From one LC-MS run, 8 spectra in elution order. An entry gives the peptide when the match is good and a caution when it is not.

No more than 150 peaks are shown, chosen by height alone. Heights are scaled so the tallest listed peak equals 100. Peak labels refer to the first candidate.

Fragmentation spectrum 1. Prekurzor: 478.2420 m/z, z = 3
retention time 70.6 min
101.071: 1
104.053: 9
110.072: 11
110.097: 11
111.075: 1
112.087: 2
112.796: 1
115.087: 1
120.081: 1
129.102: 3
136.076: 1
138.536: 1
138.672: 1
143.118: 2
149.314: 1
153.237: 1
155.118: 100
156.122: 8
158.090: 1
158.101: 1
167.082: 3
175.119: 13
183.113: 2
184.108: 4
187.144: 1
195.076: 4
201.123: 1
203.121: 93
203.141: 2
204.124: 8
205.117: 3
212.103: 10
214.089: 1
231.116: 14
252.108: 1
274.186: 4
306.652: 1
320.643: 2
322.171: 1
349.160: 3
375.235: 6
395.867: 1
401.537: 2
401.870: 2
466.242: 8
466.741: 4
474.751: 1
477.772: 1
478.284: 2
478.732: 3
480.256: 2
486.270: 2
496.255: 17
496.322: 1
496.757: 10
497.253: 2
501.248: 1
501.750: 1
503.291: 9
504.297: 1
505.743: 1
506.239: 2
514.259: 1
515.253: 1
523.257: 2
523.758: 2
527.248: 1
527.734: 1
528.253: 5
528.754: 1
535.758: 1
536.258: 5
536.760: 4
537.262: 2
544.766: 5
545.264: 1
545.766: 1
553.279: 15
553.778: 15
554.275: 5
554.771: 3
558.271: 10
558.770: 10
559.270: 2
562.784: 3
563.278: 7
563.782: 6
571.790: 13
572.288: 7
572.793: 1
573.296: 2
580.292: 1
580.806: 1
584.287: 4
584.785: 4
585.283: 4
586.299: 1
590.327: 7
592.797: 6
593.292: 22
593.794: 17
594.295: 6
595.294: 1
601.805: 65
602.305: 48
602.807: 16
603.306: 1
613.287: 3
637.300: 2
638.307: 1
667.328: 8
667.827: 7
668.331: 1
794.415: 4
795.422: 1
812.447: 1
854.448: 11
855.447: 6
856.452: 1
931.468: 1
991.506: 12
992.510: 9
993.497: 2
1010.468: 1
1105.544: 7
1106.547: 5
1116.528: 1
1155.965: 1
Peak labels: nothing assigned
Peptide call: no reliable match

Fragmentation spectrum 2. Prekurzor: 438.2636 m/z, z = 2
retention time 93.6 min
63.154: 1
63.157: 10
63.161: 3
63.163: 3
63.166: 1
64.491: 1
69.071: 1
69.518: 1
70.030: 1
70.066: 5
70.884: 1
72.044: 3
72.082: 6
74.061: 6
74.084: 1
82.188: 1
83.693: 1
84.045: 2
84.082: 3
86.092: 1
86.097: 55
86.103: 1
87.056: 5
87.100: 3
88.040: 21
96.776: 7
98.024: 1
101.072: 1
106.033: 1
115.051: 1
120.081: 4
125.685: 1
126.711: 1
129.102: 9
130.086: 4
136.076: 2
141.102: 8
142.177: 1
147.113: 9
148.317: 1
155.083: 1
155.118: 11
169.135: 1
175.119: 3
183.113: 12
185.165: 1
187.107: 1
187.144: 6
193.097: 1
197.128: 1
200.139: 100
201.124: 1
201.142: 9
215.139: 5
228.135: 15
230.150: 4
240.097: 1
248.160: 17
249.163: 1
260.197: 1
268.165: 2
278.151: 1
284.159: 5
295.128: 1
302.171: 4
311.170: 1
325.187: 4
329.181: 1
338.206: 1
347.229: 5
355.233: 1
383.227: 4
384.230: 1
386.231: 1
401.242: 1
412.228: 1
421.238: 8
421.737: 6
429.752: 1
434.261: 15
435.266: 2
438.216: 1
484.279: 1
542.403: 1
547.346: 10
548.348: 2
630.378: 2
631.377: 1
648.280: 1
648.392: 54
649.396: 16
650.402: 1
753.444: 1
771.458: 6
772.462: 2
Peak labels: y1+ at 147.113, y2+ at 248.160, y3+ at 347.229, y4+ at 434.261, y5+ at 547.346, y6+ at 648.392, b2+ at 228.135, b3+ at 329.181, y1-H2O+ at 129.102, y1-NH3+ at 130.086, y2-H2O+ at 230.150, y6-H2O+ at 630.378, b3-H2O+ at 311.170, a1+ at 87.056, a2+ at 200.139, precursor-NH3++ at 429.752, internal-LS-H2O at 183.113, internal-SV at 187.107, internal-IT-CO at 187.144, internal-IT-H2O at 197.128, internal-LS at 201.124, internal-IT at 215.139, internal-TLS-H2O at 284.159, internal-TLS at 302.171, internal-TLSV at 401.242, imm. V at 72.082, imm. T at 74.061, imm. K-NH3 at 84.082, imm. L/I at 86.097, imm. L/I iso1 at 87.100, a2+ iso1 at 201.142, y2+ iso1 at 249.163, y4+ iso1 at 435.266, y5+ iso1 at 548.348, y6-H2O+ iso1 at 631.377, y6+ iso1 at 649.396, y6+ iso2 at 650.402
Peptide call: NITLSVTK
Confidence: 0.99
Elemental formula: C38H70N10O13; Calculated monoisotopic mass: 874.5124 Da; Matched intensity: 73%; Bond coverage: 6 of 7; Residues whose order the peaks leave open: N1-I2

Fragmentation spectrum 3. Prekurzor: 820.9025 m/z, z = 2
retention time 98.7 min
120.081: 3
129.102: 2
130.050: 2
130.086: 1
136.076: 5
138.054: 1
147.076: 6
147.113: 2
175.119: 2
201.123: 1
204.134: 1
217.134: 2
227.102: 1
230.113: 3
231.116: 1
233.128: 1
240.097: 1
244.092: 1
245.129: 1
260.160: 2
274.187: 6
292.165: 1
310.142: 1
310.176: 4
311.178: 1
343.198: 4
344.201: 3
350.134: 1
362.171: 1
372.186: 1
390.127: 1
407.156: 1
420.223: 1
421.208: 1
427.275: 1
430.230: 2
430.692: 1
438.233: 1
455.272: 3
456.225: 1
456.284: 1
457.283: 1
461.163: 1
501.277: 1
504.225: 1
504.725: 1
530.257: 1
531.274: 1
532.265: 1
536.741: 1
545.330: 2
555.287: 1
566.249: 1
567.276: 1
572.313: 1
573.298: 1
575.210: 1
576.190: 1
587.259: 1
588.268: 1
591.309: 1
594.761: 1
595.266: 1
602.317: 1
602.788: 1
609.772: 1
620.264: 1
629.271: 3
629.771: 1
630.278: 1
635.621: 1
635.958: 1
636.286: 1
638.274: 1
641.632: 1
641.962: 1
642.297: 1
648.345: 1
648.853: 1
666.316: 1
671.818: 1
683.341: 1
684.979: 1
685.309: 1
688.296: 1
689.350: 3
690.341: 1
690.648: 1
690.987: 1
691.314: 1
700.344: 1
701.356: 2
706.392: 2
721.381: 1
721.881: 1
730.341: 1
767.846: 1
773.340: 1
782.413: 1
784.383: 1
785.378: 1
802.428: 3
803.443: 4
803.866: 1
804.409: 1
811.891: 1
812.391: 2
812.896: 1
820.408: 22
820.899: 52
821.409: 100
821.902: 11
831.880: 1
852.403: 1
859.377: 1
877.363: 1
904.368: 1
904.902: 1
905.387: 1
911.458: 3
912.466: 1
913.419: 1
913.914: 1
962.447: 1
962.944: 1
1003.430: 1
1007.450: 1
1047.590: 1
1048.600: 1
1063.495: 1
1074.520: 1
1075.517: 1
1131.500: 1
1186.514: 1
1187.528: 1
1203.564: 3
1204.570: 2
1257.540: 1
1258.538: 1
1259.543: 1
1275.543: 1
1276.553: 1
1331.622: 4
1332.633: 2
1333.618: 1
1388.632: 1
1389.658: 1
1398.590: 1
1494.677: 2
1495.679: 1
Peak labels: y1+ at 147.113, y2+ at 310.176, y3+ at 438.233, y4+ at 567.276, y5+ at 730.341, y6+ at 859.377, y9+ at 1186.514, b4+ at 455.272, b7+ at 782.413, b8+ at 911.458, b9+ at 1074.520, b10+ at 1203.564, b11+ at 1331.622, b11++ at 666.316, b12+ at 1494.677, y1-H2O+ at 129.102, y1-NH3+ at 130.086, y2-H2O+ at 292.165, y3-H2O+ at 420.223, y3-NH3+ at 421.208, a4+ at 427.275, precursor-H2O++ at 811.891, precursor-NH3++ at 812.391, precursor++ at 820.899, imm. Y at 136.076, y2+ iso1 at 311.178, precursor-NH3++ iso1 at 812.896, b8+ iso1 at 912.466, b9+ iso1 at 1075.517, y9+ iso1 at 1187.528, b10+ iso1 at 1204.570, b11+ iso1 at 1332.633, b12+ iso1 at 1495.679
Peptide call: [Carbamidomethyl]-RAGIPTEEYEQYK
Confidence: 0.35
Not ruled out: another sequence or form, probability 0.65

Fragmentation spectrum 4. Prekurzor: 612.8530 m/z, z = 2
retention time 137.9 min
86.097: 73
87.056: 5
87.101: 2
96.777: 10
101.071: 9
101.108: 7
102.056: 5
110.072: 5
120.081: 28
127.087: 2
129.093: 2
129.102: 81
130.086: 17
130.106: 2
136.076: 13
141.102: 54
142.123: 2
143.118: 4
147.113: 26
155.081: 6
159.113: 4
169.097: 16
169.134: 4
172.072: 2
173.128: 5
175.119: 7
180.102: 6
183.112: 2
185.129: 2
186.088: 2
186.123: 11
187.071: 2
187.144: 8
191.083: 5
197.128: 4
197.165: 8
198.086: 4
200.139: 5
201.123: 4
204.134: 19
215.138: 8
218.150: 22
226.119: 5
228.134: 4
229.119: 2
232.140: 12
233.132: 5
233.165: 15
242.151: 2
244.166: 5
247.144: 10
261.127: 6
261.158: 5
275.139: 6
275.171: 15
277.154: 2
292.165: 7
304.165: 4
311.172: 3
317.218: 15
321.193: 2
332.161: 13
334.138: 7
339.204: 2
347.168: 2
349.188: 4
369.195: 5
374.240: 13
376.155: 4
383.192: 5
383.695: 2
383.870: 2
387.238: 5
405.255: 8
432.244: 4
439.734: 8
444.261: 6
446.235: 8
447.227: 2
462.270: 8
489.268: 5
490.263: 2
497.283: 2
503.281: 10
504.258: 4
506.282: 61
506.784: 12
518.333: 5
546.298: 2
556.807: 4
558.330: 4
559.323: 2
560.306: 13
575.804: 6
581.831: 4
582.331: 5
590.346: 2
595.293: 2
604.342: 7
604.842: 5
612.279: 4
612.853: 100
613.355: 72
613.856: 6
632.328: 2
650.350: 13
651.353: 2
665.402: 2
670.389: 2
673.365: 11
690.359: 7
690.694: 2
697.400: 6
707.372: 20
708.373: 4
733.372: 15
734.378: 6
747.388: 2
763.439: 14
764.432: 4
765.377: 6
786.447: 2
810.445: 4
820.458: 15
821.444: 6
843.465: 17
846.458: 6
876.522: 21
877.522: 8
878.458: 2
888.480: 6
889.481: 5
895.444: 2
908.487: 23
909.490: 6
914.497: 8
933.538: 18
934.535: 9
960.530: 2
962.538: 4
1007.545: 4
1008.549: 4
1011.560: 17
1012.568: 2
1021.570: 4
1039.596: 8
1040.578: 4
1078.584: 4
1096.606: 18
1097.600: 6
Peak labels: y1+ at 147.113, y2+ at 218.150, y3+ at 317.218, y4+ at 432.244, y5+ at 503.281, y6+ at 650.350, y7+ at 763.439, y8+ at 876.522, y9+ at 1039.596, b1+ at 186.123, b2+ at 349.188, b3+ at 462.270, b7+ at 908.487, b8+ at 1007.545, b9+ at 1078.584, y1-H2O+ at 129.102, y1-NH3+ at 130.086, y2-H2O+ at 200.139, y2-NH3+ at 201.123, y6-H2O+ at 632.328, y9-H2O+ at 1021.570, b2-NH3+ at 332.161, b3-H2O+ at 444.261, b4-NH3+ at 558.330, b7-NH3++ at 446.235, a2+ at 321.193, precursor-NH3++ at 604.342, precursor++ at 612.853, internal-FAD at 334.138, internal-LFAD at 447.227, imm. L/I at 86.097, imm. K at 101.108, imm. F at 120.081, imm. Y at 136.076, imm. L/I iso1 at 87.101, y1-H2O+ iso1 at 130.106, precursor-NH3++ iso1 at 604.842, precursor++ iso1 at 613.355, precursor++ iso2 at 613.856, y6+ iso1 at 651.353, y8+ iso1 at 877.522, b7+ iso1 at 909.490, b8+ iso1 at 1008.549
Peptide call: [Carbamidomethyl]-KYLLFADVAK
Confidence: 0.65
Not ruled out: K[Carbamidomethyl]YLLFADVAK, probability 0.05; another sequence or form, probability 0.30

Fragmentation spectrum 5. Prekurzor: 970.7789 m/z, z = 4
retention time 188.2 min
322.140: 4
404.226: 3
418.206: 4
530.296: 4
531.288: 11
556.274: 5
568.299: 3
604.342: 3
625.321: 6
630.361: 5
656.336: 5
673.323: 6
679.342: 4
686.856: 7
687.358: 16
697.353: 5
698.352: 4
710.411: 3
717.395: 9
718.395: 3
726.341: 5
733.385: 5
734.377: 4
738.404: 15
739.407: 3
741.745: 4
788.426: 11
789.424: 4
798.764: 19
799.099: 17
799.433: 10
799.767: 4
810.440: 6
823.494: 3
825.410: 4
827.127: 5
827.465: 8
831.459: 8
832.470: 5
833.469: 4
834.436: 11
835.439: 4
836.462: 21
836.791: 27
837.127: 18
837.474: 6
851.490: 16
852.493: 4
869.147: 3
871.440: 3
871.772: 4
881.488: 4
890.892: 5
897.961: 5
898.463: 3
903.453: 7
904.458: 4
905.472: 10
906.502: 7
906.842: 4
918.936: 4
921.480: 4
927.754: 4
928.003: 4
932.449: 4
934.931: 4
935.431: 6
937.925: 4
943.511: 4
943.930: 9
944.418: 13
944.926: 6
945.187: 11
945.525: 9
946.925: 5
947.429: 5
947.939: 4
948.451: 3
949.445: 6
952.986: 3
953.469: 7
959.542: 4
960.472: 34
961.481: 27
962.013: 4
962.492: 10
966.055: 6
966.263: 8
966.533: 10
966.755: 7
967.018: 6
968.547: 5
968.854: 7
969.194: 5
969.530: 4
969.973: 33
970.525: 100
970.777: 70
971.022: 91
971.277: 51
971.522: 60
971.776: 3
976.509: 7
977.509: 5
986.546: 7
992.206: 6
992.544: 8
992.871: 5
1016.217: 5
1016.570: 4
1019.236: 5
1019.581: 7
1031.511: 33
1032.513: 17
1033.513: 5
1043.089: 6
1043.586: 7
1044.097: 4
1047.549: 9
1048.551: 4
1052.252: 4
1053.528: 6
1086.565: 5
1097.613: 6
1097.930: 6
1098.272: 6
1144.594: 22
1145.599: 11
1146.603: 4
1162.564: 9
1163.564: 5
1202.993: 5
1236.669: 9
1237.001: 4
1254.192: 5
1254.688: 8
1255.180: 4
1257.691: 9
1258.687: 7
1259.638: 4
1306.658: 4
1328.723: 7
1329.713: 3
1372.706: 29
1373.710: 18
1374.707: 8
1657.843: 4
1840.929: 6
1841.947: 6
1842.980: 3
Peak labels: y4+ at 404.226, y6+ at 604.342, y7+ at 733.385, y8+ at 834.436, y9+ at 905.472, y10+ at 976.509, y11+ at 1047.549, y12+ at 1162.564, y14+ at 1372.706, y14++ at 686.856, y17+ at 1657.843, y18++ at 897.961, y25++ at 1236.669, y32+++ at 1097.613, b7+ at 726.341, b8+ at 825.410, b10+ at 1053.528, b15++ at 810.440, b19++ at 986.546, b20++ at 1043.089, b23+++ at 798.764, b24++ at 1254.192, b24+++ at 836.462, b26+++ at 906.502, b29+++ at 992.206, y22-NH3++ at 1086.565, b18-NH3++ at 921.480, a7+ at 698.352, precursor-NH3++++ at 966.263, precursor++++ at 970.525, y14++ iso1 at 687.358, b23+++ iso1 at 799.099, b23+++ iso2 at 799.433, b23+++ iso3 at 799.767, y8+ iso1 at 835.439, b24+++ iso1 at 836.791, b24+++ iso2 at 837.127, y18++ iso1 at 898.463, b26+++ iso1 at 906.842, precursor++++ iso1 at 970.777, precursor++++ iso2 at 971.022, precursor++++ iso3 at 971.277, y10+ iso1 at 977.509, b29+++ iso1 at 992.544, b29+++ iso2 at 992.871, b20++ iso1 at 1043.586, y11+ iso1 at 1048.551, y12+ iso1 at 1163.564, b24++ iso1 at 1254.688, b24++ iso2 at 1255.180, y14+ iso1 at 1373.710, y14+ iso2 at 1374.707
Peptide call: ATTSDLHVVETRPLVAPALLHGDLPIDAAATETVASAR at M+1
Confidence: 0.90
Elemental formula: C169H280N48O56; Calculated monoisotopic mass: 3878.0538 Da; Matched intensity: 49%; Bond coverage: 19 of 37; Residues whose order the peaks leave open: A1-L6, V9-E10, T11-P13, L14-V15, A16-L19, G22-D23, P25-I26, T33-V34, A35-R38

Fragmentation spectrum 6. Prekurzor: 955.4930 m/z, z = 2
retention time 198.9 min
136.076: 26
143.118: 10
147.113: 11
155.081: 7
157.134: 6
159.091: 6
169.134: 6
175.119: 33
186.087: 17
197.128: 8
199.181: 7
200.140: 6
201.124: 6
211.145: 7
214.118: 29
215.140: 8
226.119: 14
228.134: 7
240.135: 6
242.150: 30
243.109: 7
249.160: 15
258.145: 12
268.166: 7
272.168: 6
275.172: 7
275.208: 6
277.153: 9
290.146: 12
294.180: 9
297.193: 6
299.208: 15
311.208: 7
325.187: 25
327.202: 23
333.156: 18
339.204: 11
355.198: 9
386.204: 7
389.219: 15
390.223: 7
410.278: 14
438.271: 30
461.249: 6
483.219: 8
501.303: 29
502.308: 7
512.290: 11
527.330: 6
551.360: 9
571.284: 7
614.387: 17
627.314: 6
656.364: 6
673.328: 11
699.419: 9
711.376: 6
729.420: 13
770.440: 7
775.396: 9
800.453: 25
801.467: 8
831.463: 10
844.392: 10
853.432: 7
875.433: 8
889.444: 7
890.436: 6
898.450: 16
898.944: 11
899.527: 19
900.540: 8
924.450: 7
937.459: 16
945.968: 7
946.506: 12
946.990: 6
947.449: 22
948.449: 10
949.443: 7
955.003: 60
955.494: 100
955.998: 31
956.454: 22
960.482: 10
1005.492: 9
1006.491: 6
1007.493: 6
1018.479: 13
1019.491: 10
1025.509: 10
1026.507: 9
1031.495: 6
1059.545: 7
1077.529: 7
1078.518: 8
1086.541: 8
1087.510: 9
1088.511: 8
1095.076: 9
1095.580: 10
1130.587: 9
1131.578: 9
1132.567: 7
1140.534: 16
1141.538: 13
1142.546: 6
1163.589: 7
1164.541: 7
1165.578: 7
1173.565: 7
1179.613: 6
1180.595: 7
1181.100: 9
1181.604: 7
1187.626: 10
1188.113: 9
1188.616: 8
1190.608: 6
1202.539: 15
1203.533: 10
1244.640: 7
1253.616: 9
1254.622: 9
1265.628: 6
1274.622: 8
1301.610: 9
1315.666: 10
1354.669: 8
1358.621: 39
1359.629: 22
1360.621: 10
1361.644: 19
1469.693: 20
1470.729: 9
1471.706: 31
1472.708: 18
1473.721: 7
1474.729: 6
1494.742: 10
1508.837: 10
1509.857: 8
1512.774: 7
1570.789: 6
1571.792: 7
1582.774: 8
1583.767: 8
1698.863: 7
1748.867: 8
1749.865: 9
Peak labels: y1+ at 175.119, y2+ at 290.146, y8+ at 924.450, y9+ at 1087.510, y10+ at 1202.539, y11+ at 1301.610, y12+ at 1358.621, y13+ at 1471.706, y14+ at 1570.789, y16+ at 1698.863, y17++ at 898.450, b2+ at 211.145, b3+ at 268.166, b4+ at 339.204, b5+ at 438.271, b6+ at 551.360, y17-H2O++ at 889.444, a4+ at 311.208, a5+ at 410.278, internal-PGA at 226.119, internal-GAV at 228.134, internal-PGAV at 325.187, imm. Y at 136.076, y17++ iso1 at 898.944, y9+ iso1 at 1088.511, y10+ iso1 at 1203.533, y12+ iso1 at 1359.629, y12+ iso2 at 1360.621, y13+ iso1 at 1472.708, y13+ iso2 at 1473.721, y13+ iso3 at 1474.729, y14+ iso1 at 1571.792
Peptide call: LPGAVIGVDYALEYGTDR at M+1
Confidence: 0.99
Elemental formula: C86H133N21O28; Calculated monoisotopic mass: 1907.9629 Da; Matched intensity: 25%; Bond coverage: 12 of 17; Residues whose order the peaks leave open: A11-T16

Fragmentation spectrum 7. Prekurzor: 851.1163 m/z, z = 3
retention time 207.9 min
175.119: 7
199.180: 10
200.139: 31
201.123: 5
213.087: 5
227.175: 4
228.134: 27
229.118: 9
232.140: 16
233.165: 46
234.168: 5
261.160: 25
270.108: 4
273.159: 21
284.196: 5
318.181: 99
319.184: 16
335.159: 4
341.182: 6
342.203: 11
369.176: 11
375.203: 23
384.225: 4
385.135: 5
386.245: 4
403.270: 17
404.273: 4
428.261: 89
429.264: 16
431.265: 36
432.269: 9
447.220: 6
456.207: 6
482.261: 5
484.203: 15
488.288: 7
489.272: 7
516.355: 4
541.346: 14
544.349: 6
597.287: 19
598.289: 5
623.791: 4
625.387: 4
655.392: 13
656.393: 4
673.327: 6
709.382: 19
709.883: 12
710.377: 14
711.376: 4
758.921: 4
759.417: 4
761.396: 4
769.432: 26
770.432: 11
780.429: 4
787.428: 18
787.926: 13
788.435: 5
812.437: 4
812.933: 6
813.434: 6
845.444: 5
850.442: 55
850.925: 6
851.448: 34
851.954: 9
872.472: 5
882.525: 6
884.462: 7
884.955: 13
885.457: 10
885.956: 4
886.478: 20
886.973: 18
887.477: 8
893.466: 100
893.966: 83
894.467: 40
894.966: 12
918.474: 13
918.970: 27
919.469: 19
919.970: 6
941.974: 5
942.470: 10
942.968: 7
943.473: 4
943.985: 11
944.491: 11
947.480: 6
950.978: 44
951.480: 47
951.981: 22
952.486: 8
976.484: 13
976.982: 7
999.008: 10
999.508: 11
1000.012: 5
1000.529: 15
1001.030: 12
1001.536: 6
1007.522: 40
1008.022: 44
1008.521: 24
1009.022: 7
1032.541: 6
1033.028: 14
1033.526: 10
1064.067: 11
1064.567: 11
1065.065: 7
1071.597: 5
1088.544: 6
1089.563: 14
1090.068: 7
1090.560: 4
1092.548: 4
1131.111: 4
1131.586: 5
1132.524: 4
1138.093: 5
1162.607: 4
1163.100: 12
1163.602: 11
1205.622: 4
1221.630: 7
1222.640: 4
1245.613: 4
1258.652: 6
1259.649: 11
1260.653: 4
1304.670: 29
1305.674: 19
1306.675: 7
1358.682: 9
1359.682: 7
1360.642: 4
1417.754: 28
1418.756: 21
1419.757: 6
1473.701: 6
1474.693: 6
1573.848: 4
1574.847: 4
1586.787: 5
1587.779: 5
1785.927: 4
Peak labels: y1+ at 175.119, y2+ at 232.140, y4+ at 428.261, y5+ at 541.346, y6+ at 655.392, y7+ at 769.432, y15++ at 812.437, y17++ at 918.474, y21++ at 1162.607, b2+ at 228.134, b3+ at 375.203, b4+ at 488.288, y17-CH4SO++ at 886.478, b13-CH4SO+ at 1417.754, a2+ at 200.139, precursor-NH3+++ at 845.444, internal-PDG at 270.108, internal-IID at 342.203, internal-PDGV at 369.176, internal-DPDG at 385.135, internal-PDGVI at 482.261, internal-FIID at 489.272, y4+ iso1 at 429.264, y6+ iso1 at 656.393, y7+ iso1 at 770.432, y15++ iso1 at 812.933, y15++ iso2 at 813.434, y17-CH4SO++ iso1 at 886.973, y17-CH4SO++ iso2 at 887.477, y17++ iso1 at 918.970, y17++ iso2 at 919.469, y17++ iso3 at 919.970, b13-CH4SO+ iso1 at 1418.756, b13-CH4SO+ iso2 at 1419.757
Peptide call: [Carbamidomethyl]-GLFIIDPDGVIM[Oxidation]HSTINNLPVGR
Confidence: 0.65
Not ruled out: another sequence or form, probability 0.35

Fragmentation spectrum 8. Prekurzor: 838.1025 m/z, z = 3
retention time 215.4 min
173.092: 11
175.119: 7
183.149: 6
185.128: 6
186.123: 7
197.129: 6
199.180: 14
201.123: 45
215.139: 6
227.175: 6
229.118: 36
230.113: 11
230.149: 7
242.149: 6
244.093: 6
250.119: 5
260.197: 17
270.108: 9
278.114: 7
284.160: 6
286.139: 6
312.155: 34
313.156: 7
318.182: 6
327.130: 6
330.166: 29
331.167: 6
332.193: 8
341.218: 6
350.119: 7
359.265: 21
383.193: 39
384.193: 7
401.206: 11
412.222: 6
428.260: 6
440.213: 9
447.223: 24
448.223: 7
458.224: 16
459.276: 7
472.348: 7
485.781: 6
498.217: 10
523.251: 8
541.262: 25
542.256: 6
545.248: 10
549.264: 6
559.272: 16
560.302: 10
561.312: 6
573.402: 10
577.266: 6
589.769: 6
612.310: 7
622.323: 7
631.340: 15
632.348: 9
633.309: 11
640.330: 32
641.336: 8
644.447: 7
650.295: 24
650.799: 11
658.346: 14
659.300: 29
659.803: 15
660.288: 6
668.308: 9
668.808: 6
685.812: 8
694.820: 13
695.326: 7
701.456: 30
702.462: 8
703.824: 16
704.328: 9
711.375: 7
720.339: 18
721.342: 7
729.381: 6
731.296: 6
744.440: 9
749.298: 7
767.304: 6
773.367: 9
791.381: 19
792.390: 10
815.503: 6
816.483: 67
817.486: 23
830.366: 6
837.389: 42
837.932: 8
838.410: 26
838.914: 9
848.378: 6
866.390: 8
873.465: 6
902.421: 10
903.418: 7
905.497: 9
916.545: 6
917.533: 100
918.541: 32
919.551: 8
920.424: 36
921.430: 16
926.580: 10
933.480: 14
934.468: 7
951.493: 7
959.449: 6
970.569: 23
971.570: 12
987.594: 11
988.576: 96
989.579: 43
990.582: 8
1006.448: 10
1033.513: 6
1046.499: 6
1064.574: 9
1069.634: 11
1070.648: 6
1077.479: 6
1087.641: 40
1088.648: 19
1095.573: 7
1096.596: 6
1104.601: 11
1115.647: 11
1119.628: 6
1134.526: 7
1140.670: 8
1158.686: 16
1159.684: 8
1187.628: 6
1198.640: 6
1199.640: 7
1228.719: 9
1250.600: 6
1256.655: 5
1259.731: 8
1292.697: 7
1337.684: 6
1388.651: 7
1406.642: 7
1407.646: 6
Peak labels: y2+ at 260.197, y3+ at 359.265, y4+ at 472.348, y5+ at 573.402, y6+ at 644.447, y7+ at 701.456, y8+ at 816.483, y9+ at 917.533, y9++ at 459.276, y10+ at 988.576, y11+ at 1087.641, y12+ at 1158.686, y13+ at 1259.731, y25++ at 1198.640, b2+ at 229.118, b3+ at 330.166, b4+ at 401.206, b5+ at 458.224, b6+ at 559.272, b7+ at 658.346, b8+ at 773.367, b9+ at 920.424, y10-H2O+ at 970.569, y10-H2O++ at 485.781, y11-H2O+ at 1069.634, y12-H2O+ at 1140.670, b3-H2O+ at 312.155, b4-H2O+ at 383.193, b5-H2O+ at 440.213, b6-H2O+ at 541.262, b7-H2O+ at 640.330, b9-H2O+ at 902.421, b10-H2O+ at 959.449, b11-H2O+ at 1046.499, b15-H2O+ at 1406.642, a2+ at 201.123, internal-TA at 173.092, internal-LT-H2O at 197.129, internal-LT at 215.139, internal-TAG at 230.113, internal-AVA at 242.149, internal-N[Deamidated]GA at 244.093, b3-H2O+ iso1 at 313.156, b3+ iso1 at 331.167, b4-H2O+ iso1 at 384.193, b7-H2O+ iso1 at 641.336, y7+ iso1 at 702.462, y8+ iso1 at 817.486, b9-H2O+ iso1 at 903.418, y9+ iso1 at 918.541, y9+ iso2 at 919.551, b9+ iso1 at 921.430, y10-H2O+ iso1 at 971.570, y10+ iso1 at 989.579, y10+ iso2 at 990.582, y11+ iso1 at 1088.648, y12+ iso1 at 1159.684, b15-H2O+ iso1 at 1407.646
Peptide call: DLTAGTVDFGSSTTAVATN[Deamidated]GATIVLK at M+1
Confidence: 0.90
Elemental formula: C108H179N27O41; Calculated monoisotopic mass: 2510.2752 Da; Matched intensity: 57%; Bond coverage: 21 of 25; Residues whose order the peaks leave open: G10-T13, L25-K26

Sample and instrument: Recorded for this sample: organism: Synechococcus; treatment: cyanophage infection. Enzymatic digestion was performed using trypsin. Recorded with HCD fragmentation (instrument: Q Exactive).